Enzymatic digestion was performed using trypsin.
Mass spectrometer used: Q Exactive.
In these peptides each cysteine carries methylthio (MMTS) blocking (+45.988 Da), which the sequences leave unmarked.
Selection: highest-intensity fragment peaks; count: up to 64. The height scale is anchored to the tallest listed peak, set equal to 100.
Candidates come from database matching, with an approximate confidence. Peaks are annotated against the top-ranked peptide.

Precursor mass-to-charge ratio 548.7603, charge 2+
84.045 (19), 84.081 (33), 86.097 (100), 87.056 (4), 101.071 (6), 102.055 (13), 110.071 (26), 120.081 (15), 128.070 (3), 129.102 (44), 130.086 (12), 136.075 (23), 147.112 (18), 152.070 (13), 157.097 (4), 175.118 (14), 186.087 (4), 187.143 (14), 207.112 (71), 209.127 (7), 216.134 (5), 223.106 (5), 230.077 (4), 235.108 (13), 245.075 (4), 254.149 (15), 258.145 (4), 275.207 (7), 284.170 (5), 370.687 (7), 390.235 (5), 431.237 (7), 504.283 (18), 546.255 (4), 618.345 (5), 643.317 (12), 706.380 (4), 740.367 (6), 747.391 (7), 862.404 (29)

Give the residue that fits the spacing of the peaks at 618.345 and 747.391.
Observed 129.046, residue mass 129.043, matched to glutamate (E).

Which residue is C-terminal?
Lysine (K)

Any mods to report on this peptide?
Nope.

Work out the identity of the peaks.
y1 147.112; y2 275.207; y3 390.235; y5 618.345; y6 747.391; b2 235.108; y1-H2O 129.102; y1-NH3 130.086; a2 207.112; int(DE) 245.075; imm. E-H2O 84.045; imm. K-NH3 84.081; imm. L/I 86.097; imm. E 102.055; imm. F 120.081

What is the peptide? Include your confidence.
SFDEDIDKK 99%

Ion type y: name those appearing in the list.
y1, y2, y3, y5 and y6.

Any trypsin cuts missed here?
The enzyme failed to cut after K8, giving a count of 1.

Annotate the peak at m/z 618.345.
The peak at m/z 618.345 is the ion y5, which here means the last 5 residues (DIDKK), charge 1+.